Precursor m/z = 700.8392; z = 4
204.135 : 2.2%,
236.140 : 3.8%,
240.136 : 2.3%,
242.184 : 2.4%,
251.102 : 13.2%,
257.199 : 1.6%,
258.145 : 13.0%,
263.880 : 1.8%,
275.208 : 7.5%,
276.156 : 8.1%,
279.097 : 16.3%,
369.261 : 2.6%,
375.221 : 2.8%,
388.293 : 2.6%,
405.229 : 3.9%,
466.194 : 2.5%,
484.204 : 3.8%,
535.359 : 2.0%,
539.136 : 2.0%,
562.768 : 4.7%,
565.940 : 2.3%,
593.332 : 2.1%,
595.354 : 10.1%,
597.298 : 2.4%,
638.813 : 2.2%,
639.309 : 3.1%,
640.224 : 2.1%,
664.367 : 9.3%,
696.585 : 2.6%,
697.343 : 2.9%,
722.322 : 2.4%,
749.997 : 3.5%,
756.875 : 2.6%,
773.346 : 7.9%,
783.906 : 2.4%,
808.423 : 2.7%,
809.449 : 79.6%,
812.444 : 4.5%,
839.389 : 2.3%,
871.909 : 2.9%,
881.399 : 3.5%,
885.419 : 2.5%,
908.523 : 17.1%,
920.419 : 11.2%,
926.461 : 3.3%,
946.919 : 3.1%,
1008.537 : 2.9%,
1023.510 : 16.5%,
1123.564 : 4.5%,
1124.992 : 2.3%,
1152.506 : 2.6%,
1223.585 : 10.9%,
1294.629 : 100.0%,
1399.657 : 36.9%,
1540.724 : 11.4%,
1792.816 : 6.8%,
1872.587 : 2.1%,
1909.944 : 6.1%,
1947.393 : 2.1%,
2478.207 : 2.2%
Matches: not identified

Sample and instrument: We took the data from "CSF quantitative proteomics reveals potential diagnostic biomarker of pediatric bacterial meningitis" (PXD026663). The analysed material came from Homo sapiens. The sample: material: cerebrospinal fluid. The protease used was trypsin. The data come from Q Exactive. The peak lists were processed by MaxQuant, which moves fragments of known charge to their 1+ m/z.